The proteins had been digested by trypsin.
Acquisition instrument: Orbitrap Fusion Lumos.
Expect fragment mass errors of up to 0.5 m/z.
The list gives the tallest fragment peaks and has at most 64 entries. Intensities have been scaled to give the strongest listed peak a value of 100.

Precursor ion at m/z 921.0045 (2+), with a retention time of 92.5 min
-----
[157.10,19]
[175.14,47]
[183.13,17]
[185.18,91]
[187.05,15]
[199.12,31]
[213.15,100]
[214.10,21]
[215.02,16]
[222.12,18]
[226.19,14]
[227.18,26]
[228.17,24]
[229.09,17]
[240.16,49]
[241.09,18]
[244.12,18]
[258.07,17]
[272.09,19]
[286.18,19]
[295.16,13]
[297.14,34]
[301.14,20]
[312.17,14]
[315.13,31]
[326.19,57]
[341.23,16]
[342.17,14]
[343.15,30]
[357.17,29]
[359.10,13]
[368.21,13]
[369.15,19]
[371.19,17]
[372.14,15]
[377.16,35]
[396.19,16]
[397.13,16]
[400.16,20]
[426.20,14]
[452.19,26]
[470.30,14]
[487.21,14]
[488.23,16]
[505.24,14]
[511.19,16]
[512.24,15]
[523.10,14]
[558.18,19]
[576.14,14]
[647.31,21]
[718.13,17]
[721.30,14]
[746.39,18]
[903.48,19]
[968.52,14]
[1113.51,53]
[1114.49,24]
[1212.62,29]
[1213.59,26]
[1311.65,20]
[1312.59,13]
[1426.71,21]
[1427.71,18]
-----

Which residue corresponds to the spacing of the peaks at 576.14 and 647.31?
Taking the difference yields 71.17, in agreement with alanine (A), residue mass 71.04.

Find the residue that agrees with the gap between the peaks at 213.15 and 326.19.
The spacing comes out at 113.04. That corresponds to leucine or isoleucine (L/I), residue mass 113.08.

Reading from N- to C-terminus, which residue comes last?
Lysine, i.e. K.

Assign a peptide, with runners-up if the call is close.
VILLNEQGEVVAAQTEK (confidence 99%)

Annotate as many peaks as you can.
185.18 [a2+], 213.15 [b2+], 258.07 [y2-H2O+], 326.19 [b3+], 359.10 [y3-H2O+], 377.16 [y3+], 487.21 [y4-H2O+], 488.23 [y4-NH3+ or y9++], 505.24 [y4+], 558.18 [y5-H2O+], 576.14 [y5+], 647.31 [y6+], 746.39 [y7+]

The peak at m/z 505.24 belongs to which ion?
m/z 505.24, ion y4+, the last 4 residues (QTEK), charge 1+.

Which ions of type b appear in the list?
b2 and b3.

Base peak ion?
At m/z 213.15 the ion is b2+, which denotes the first 2 residues (VI), charge 1+.